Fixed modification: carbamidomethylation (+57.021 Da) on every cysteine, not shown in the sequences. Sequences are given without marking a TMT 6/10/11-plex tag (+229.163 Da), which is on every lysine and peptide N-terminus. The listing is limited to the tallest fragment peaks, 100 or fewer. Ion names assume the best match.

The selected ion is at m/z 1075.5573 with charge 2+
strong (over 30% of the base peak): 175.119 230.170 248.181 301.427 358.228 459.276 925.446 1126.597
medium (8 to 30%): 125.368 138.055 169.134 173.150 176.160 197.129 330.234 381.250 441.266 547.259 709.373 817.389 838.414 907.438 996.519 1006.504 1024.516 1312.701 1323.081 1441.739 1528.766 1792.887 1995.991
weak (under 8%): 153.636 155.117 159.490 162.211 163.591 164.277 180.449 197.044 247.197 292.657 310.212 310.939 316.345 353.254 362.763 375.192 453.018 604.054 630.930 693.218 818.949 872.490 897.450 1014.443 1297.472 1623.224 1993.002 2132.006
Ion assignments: 175.119 = y1+ +R; 547.259 = y5+; 817.389 = y8+ +AAQ; 1126.597 = y11+ +PVI; 1312.701 = y13+ +SV; 1441.739 = y14+ +E; 1528.766 = y15+ +S; 1792.887 = y17+ +TY; 358.228 = b1+ +Q; 459.276 = b2+ +T; 709.373 = b4+ +YS; 838.414 = b5+ +E; 925.446 = b6+ +S; 1024.516 = b7+ +V; 441.266 = b2-H2O+; 907.438 = b6-H2O+; 1006.504 = b7-H2O+; 330.234 = a1+; 897.450 = a6+; 996.519 = a7+; 169.134 = internal-VP-CO; 197.129 = internal-VP; 310.212 = internal-PVI; 381.250 = internal-PVIA; 230.170 = whole tag
Suggested sequence: QTYSESVPVIAAQGSNNR [99%]
Modifications: only the fixed ones; Calculated mass: 2149.0966 Da; Explained intensity: 60%; Bond coverage: 10 of 17; Measured neutral mass: 2149.100 Da

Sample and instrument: Source organism: Mus musculus. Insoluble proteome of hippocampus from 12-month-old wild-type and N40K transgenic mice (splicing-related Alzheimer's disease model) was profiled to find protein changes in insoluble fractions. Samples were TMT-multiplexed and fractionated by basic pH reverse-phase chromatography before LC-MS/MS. Proteolytic enzyme: trypsin. Tandem mass spectra were obtained on Q Exactive HF by means of HCD fragmentation.